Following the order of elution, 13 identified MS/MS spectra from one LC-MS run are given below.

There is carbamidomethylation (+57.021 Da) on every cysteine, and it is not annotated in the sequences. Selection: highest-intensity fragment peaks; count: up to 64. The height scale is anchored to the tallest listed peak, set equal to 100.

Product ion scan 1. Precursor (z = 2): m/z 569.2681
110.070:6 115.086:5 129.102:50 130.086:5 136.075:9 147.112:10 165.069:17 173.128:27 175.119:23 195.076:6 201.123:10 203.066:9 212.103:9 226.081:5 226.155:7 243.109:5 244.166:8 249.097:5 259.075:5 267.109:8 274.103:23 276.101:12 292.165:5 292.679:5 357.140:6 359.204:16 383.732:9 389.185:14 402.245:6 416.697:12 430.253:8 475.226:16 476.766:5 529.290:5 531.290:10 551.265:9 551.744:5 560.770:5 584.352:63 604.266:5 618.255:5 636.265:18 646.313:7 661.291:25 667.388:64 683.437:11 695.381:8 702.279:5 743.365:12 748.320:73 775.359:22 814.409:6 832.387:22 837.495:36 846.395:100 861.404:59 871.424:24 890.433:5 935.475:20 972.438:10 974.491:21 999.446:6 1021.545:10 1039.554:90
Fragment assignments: y(1) +R at 175.12, y(3) +IN at 402.25, y(5) +ED at 646.31, y(6) +P at 743.37, y(7) +A at 814.41, y(8) +G at 871.42, b(2) +EH at 267.11, b(2)-H2O at 249.10, imm(H) at 110.07
Candidates: {"EHGAPEDINR": "highly likely, 90%"}

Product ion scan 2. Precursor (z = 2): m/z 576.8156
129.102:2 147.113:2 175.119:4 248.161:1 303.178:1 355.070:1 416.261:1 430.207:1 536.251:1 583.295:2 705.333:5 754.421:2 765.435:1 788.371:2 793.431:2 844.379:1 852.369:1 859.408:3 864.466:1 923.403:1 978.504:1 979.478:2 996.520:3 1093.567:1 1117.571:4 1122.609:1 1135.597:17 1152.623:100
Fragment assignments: y(1) +R at 175.12, y(7) at 754.42, y(10) +GNA at 996.52, b(6) at 583.30, b(8) +PL at 793.43, b(9) +A at 864.47, b(10) +N at 978.50, a(8) at 765.44, precursor at 1152.62
Candidates: {"RGNAPSPLANR": "highly likely, 90%"}
Probably co-isolated: ETAM[Oxidation]ECIQR/2 at m/z 577.25, with y(2) at 303.18, y(3) at 416.26, y(5) at 705.33, y(6) at 852.37, y(7) at 923.40

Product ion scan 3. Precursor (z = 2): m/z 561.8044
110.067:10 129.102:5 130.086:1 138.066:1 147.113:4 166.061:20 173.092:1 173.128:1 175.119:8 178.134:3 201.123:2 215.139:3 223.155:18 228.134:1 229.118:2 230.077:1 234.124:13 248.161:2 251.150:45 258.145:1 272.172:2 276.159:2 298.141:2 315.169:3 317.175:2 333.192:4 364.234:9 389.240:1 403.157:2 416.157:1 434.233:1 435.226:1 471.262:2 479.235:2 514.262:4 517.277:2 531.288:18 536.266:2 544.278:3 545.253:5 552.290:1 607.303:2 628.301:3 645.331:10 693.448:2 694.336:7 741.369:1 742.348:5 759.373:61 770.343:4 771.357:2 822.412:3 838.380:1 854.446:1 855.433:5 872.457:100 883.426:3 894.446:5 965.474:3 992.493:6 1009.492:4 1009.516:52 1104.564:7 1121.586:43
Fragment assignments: y(1) +R at 175.12, y(4) +SAT at 434.23, y(5) +P at 531.29, y(6) +N at 645.33, y(7) +N at 759.37, y(8) +I at 872.46, y(9) +H at 1009.52, b(2) +IH at 251.15, b(3) +I at 364.23, y(5)-NH3 at 514.26, y(6)-NH3 at 628.30, y(7)-H2O at 741.37, y(7)-NH3 at 742.35, y(8)-H2O at 854.45, y(8)-NH3 at 855.43, y(9)-NH3 at 992.49, a(2) at 223.16, int AT at 173.09, int IN at 228.13, int HINN at 479.24
Candidates: {"IHINNPSATR": "almost certain, 99%"}

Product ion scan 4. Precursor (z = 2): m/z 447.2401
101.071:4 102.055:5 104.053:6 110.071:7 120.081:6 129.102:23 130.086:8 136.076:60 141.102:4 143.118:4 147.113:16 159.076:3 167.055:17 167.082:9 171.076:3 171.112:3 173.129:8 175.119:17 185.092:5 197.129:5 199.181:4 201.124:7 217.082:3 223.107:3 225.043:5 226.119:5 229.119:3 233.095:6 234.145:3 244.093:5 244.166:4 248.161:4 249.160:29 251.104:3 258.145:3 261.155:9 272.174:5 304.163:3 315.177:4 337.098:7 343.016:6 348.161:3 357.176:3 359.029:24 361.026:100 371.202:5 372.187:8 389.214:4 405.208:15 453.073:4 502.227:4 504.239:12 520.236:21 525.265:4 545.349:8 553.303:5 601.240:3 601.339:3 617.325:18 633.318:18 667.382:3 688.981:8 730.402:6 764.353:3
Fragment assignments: y(1) +K at 147.11, y(2) +N at 261.16, y(3) +Q at 389.21, y(4) +D at 504.24, y(5) +I at 617.33, y(6) +L at 730.40, b(5) at 633.32, y(1)-H2O at 129.10, y(1)-NH3 at 130.09, y(3)-H2O at 371.20, y(3)-NH3 at 372.19, a(2) at 249.16, int IDQ at 357.18, imm(Q) at 101.07, imm(Y) at 136.08
Candidates: {"YLIDQNK": "almost certain, 99%"}

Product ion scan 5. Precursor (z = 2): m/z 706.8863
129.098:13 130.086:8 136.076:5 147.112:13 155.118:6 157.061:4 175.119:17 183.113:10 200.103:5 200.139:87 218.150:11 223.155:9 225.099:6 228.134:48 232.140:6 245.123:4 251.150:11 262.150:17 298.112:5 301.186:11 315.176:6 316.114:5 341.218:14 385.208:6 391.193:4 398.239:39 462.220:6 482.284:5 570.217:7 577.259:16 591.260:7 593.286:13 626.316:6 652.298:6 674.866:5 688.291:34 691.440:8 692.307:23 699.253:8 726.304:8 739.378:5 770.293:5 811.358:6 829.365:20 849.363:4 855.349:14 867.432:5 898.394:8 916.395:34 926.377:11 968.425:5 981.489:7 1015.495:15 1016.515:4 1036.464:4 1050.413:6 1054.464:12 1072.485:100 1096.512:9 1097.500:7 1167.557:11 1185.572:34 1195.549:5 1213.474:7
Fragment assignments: y(1) +K at 147.11, y(3) +PG at 301.19, y(4) +P at 398.24, b(2) +HL at 251.15, y(1)-NH3 at 130.09, b(7)-H2O^2+ at 385.21, a(2) at 223.16
Candidates: {"HLLHQGTVEPPGK": "highly likely, 90%"}

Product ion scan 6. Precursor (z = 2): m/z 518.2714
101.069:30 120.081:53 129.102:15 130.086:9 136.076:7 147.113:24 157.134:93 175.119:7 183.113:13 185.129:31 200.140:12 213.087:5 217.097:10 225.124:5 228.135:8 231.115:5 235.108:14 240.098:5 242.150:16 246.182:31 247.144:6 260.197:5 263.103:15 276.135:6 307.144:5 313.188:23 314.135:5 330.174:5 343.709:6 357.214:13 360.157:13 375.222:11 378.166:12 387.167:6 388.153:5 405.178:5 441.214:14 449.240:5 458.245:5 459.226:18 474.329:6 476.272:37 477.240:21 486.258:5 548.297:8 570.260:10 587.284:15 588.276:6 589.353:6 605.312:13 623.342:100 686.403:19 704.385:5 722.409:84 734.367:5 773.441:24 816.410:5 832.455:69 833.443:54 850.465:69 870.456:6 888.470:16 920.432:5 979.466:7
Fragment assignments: y(1) +K at 147.11, y(2) +L at 260.20, y(4) +TI at 474.33, y(5) +D at 589.35, y(6) +P at 686.40, y(6)^2+ at 343.71, y(7) +S at 773.44, y(8) +D at 888.47, b(2) +FD at 263.10, y(1)-H2O at 129.10, y(1)-NH3 at 130.09, y(8)-H2O at 870.46, a(2) at 235.11, imm(F) at 120.08
Candidates: {"FDSPDTILK": "almost certain, 99%"}
Probably co-isolated: ALQVFTEVK/2 at m/z 517.80, with b(2) at 185.13, y(2) at 246.18, b(3) at 313.19, y(3) at 375.22, y(4) at 476.27, y(5) at 623.34, y(6) at 722.41, y(7) at 850.47

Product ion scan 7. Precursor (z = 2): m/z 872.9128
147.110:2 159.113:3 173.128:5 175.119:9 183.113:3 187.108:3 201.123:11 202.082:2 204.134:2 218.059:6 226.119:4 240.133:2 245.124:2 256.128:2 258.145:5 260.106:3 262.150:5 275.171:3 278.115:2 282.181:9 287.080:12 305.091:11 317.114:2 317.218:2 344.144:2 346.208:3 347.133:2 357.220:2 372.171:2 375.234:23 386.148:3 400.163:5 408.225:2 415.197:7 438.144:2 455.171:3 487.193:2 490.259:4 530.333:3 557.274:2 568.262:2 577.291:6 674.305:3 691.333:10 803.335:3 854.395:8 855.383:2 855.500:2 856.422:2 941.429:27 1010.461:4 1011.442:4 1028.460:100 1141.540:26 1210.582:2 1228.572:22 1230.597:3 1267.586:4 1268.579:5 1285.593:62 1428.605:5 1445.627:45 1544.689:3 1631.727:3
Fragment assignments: y(1) +R at 175.12, y(2) +S at 262.15, y(3) +I at 375.23, y(4) +D at 490.26, y(5) +S at 577.29, y(6) +N at 691.33, y(7) +Y at 854.40, y(8) +S at 941.43, y(9) +S at 1028.46, y(10) +I at 1141.54, y(11) +S at 1228.57, y(12) +G at 1285.59, y(13) +C at 1445.63, y(14) +V at 1544.69, y(15) +S at 1631.73, b(2) +IS at 201.12, y(2)-NH3 at 245.12, y(3)-H2O at 357.22, y(6)-NH3 at 674.31, y(9)-NH3 at 1011.44, y(12)-H2O at 1267.59, y(12)-NH3 at 1268.58, y(13)-NH3 at 1428.61, b(2)-H2O at 183.11, b(3)-H2O at 282.18, a(2) at 173.13, int SV-CO at 159.11, int SV at 187.11, int NS at 202.08, int CG at 218.06, int GSI-H2O at 240.13, int GSI at 258.15, int VC at 260.11, int YN at 278.12, int CGS-H2O at 287.08, int CGS at 305.09
Candidates: {"ISVCGSISSYNSDISR": "almost certain, 99%"}

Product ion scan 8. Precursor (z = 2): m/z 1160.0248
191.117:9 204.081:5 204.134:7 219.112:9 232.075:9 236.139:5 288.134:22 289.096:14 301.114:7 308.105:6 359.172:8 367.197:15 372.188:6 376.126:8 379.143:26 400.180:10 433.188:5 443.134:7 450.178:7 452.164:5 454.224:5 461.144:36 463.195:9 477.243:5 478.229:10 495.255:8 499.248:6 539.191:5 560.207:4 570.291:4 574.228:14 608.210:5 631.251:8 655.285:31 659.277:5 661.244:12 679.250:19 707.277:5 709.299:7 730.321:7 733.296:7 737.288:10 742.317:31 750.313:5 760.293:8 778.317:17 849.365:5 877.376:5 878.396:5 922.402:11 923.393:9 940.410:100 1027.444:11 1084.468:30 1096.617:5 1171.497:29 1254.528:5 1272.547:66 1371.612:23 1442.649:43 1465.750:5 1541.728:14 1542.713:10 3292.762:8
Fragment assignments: y(2) +GK at 204.13, y(3) +Y at 367.20, y(4) +Q at 495.26, y(5) +C at 655.29, y(6) +S at 742.32, y(8) +PT at 940.41, y(9) +S at 1027.44, y(10) +G at 1084.47, y(11) +S at 1171.50, y(12) +T at 1272.55, y(13) +V at 1371.61, y(14) +A at 1442.65, y(15) +V at 1541.73, b(2) +AF at 219.11, b(3) +C at 379.14, b(4) +A at 450.18, b(7) +GGD at 679.25, b(8) +V at 778.32, b(9) +V at 877.38, y(4)-H2O at 477.24, y(4)-NH3 at 478.23, y(8)-H2O at 922.40, y(8)-NH3 at 923.39, y(12)-H2O at 1254.53, b(7)-H2O at 661.24, a(2) at 191.12, int CA-CO at 204.08, int CA at 232.08, int CQ at 289.10, int AGGD at 301.11, int FC at 308.11, int SCQ at 376.13, int SCQY at 539.19, int PTSCQ at 574.23, int PTSCQY at 737.29
Candidates: {"AFCAGGDVVAVTSGSPTSCQYGK": "almost certain, 99%"}

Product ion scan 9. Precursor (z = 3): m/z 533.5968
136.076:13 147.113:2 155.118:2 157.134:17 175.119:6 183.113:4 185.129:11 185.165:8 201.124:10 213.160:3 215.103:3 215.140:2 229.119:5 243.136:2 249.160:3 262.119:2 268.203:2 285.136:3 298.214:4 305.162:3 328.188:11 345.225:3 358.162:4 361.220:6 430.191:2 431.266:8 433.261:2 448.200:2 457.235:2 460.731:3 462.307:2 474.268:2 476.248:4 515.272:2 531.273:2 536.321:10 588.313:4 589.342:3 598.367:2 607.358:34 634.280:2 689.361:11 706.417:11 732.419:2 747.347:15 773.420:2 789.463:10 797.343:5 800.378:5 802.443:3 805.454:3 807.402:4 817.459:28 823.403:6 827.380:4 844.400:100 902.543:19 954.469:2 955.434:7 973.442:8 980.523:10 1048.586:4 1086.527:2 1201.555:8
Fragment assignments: y(1) +R at 175.12, y(3) +GI at 345.23, y(4) +E at 474.27, y(5) +N at 588.31, y(6) +T at 689.36, y(7) +L at 802.44, b(2) +HF at 285.14, b(3) +Y at 448.20, b(4) +W at 634.28, b(5) +Y at 797.34, b(3)-H2O at 430.19, imm(Y) at 136.08
Candidates: {"HFYWYLTNEGIR": "highly likely, 90%"}

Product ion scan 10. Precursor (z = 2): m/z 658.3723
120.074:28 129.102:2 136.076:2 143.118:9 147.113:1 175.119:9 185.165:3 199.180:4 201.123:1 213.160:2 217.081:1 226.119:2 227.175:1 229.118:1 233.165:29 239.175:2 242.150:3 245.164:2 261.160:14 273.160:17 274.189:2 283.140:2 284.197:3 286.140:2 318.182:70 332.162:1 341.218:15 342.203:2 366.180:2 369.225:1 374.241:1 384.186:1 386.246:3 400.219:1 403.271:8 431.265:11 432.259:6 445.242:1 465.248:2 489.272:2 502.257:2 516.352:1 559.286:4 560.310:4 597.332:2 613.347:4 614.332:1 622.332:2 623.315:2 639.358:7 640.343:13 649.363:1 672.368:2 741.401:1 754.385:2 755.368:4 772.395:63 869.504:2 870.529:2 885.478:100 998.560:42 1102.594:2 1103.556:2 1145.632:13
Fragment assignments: y(1) +R at 175.12, y(2) +V at 274.19, y(4) +GT at 432.26, y(5) +Q at 560.31, y(7) +DP at 772.40, y(8) +I at 885.48, y(9) +I at 998.56, y(10) +F at 1145.63, b(3) +GLF at 318.18, b(4) +I at 431.27, y(6)-H2O at 639.36, y(6)-NH3 at 640.34, y(7)-H2O at 754.39, y(7)-NH3 at 755.37, a(2) at 143.12, a(4) at 403.27, precursor-H2O^2+ at 649.36, int II-CO at 199.18, int TV at 201.12, int PQ at 226.12, int II at 227.18, int ID at 229.12, int LF-CO at 233.17, int LF at 261.16, int PQG at 283.14, int IID at 342.20, int LFI at 374.24, int PQGT at 384.19, int FIID at 489.27
Candidates: {"GLFIIDPQGTVR": "almost certain, 99%"}

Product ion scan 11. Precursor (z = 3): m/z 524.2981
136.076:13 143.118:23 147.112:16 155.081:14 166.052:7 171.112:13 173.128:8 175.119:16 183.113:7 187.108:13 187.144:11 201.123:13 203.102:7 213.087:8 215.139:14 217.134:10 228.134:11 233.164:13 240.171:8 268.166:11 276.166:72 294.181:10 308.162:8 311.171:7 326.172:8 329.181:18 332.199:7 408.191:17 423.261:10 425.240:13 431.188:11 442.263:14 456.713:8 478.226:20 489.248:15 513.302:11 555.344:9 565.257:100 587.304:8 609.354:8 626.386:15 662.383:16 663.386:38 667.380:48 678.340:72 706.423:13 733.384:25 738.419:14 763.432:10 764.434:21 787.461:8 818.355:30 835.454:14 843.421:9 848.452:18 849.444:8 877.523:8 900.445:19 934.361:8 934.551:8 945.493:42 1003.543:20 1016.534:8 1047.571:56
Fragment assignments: y(1) +R at 175.12, y(2) +T at 276.17, y(4) +SD at 478.23, y(5) +S at 565.26, y(6) +L at 678.34, y(8) +GI at 848.45, y(9) +P at 945.49, y(10) +A at 1016.53, b(2) +IT at 215.14, b(3) +N at 329.18, b(4) +L at 442.26, b(5) +L at 555.34, b(6) +A at 626.39, b(3)-H2O at 311.17, b(4)-NH3 at 425.24, b(6)-NH3 at 609.35, b(8)-NH3 at 763.43, a(2) at 187.14, int GI-CO at 143.12, int PG at 155.08, int GI at 171.11, int LS-CO at 173.13, int LS-H2O at 183.11, int LS at 201.12, int NL at 228.13, int PGI at 268.17
Candidates: {"ITNLLAPGILSSDTR": "almost certain, 99%"}

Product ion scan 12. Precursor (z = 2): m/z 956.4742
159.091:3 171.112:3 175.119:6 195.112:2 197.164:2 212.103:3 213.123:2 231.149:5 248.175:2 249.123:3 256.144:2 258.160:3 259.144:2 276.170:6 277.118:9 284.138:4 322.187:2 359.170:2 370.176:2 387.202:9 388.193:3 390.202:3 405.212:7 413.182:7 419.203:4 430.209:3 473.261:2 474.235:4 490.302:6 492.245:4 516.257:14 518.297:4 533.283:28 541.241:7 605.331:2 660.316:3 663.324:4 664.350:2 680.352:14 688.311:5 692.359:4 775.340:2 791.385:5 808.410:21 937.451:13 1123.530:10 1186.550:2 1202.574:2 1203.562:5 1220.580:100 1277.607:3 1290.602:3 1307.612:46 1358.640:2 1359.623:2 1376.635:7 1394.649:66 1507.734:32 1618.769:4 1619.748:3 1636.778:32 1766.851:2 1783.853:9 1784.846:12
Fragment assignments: y(1) +R at 175.12, y(2) +F at 322.19, y(4) +PN at 533.28, y(5) +F at 680.35, y(6) +Q at 808.41, y(7) +E at 937.45, y(8) +W at 1123.53, y(9) +P at 1220.58, y(10) +S at 1307.61, y(11) +S at 1394.65, y(12) +L at 1507.73, y(13) +E at 1636.78, y(14) +F at 1783.85, b(2) +KF at 276.17, b(3) +E at 405.21, b(4) +L at 518.30, b(5) +S at 605.33, b(6) +S at 692.36, y(3)-NH3 at 419.20, y(4)-NH3 at 516.26, y(5)-NH3 at 663.32, y(6)-NH3 at 791.39, y(9)-H2O at 1202.57, y(9)-NH3 at 1203.56, y(10)-NH3 at 1290.60, y(11)-H2O at 1376.64, y(13)-H2O at 1618.77, y(13)-NH3 at 1619.75, b(2)-H2O at 258.16, b(2)-NH3 at 259.14, b(3)-H2O at 387.20, a(2) at 248.18, a(4) at 490.30, int PN at 212.10, int FE-CO at 249.12, int PW-CO at 256.14, int FE at 277.12, int PW at 284.14, int FPN at 359.17, int FEL at 390.20, int PWE at 413.18, int PWEQ at 541.24, int PWEQF at 688.31, imm(W) at 159.09, y(14) isotope at 1784.85
Candidates: {"KFELSSPWEQFPNFR": "almost certain, 99%"}

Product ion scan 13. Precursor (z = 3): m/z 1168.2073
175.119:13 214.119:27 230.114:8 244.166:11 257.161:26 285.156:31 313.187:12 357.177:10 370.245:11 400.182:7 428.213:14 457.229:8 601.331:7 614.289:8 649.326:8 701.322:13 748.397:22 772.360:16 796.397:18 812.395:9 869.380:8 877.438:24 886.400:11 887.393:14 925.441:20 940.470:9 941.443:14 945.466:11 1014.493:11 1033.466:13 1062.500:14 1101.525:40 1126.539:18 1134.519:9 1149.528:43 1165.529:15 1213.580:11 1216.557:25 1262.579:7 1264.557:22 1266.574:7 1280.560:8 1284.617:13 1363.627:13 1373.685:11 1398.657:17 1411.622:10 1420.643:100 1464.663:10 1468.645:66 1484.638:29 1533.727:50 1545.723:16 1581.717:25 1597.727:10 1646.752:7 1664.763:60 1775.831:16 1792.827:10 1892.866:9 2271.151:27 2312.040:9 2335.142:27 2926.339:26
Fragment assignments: y(1) +R at 175.12, y(5) at 649.33, y(6) +F at 796.40, y(7) +E at 925.44, y(8) +H at 1062.50, y(9) +S at 1149.53, y(10) +D at 1264.56, y(11) +F at 1411.62, y(12) +G at 1468.65, y(13) +L at 1581.72, b(3) +GVG at 214.12, b(4) +A at 285.16, b(10) at 940.47, b(11) +W at 1126.54, b(12) +S at 1213.58, b(13) +A at 1284.62, b(14) +N at 1398.66, b(15) +F at 1545.72, b(16) +T at 1646.75, b(30)^2+ at 1664.76, y(15)-CH4SO at 1792.83, y(25)-CH4SO at 2926.34, b(24)-H2O^2+ at 1280.56, a(4) at 257.16, int PSK at 313.19, int GAID at 357.18, int DPSK at 428.21, int PSKDW at 614.29, int PSKDWS at 701.32
Candidates: {"GVGAIDPSKDWSANFTQM[Oxidation]LGFDSHEFTELMR": "almost certain, 99%"}

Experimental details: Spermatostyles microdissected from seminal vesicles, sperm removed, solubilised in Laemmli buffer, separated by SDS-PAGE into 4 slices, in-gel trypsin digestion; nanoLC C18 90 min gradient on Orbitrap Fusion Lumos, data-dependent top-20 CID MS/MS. Sample details: organism: Cuerna striata; material: spermatostyles (pooled from several males); extract: SDS-PAGE gel slice, in-gel tryptic digest; fraction: gel slice 4. Digestion: trypsin. What were the spectra measured on? Orbitrap Fusion Lumos.